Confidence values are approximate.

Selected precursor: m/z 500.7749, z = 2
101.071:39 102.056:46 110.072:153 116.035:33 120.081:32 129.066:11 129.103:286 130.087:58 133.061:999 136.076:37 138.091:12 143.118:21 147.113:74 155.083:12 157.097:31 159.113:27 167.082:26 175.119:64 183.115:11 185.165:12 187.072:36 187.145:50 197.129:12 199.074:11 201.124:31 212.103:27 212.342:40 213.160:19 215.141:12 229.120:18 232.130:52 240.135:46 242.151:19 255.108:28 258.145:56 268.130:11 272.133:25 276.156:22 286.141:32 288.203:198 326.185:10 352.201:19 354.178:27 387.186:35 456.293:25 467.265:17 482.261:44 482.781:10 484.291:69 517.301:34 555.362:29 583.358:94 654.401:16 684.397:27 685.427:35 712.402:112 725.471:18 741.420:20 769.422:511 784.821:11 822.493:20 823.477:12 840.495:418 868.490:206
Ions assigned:
m/z 133.06: y1
m/z 232.13: y2
m/z 272.13: b2
m/z 484.29: b4
m/z 583.36: b5
m/z 712.40: b6
m/z 769.42: b7
m/z 868.49: b8
m/z 116.04: y1-NH3
m/z 255.11: b2-NH3
m/z 354.18: b3-NH3
m/z 467.27: b4-NH3
m/z 456.29: a4
m/z 555.36: a5
m/z 840.50: a8
m/z 129.10: int GV-CO
m/z 157.10: int GV
m/z 185.17: int VL-CO
m/z 187.07: int EG
m/z 201.12: int VE-CO
m/z 213.16: int VL
m/z 229.12: int VE
m/z 268.13: int VEG-H2O
m/z 286.14: int VEG
m/z 102.06: imm. E
Top hit: DRVLVEGVN
Estimated probability: 99%
Runners-up: none
Mods: none
Share of listed intensity explained: 70%
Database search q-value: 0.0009
Protein match: Large ribosomal subunit protein uL24 (rplX, P0CI78)
Species: Bacillus subtilis
Cleavage: one end was not made by the enzyme
Stretches of unproven order: D1-R2, V3-L4

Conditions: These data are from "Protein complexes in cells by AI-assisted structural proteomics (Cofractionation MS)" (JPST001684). Sample origin: Bacillus subtilis subsp. subtilis str. 168. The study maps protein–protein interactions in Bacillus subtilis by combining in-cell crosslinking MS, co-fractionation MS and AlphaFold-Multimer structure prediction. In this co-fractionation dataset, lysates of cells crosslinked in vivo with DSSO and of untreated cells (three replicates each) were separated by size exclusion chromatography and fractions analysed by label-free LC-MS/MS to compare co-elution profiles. The sample was digested using trypsin. The spectra were recorded on Q Exactive.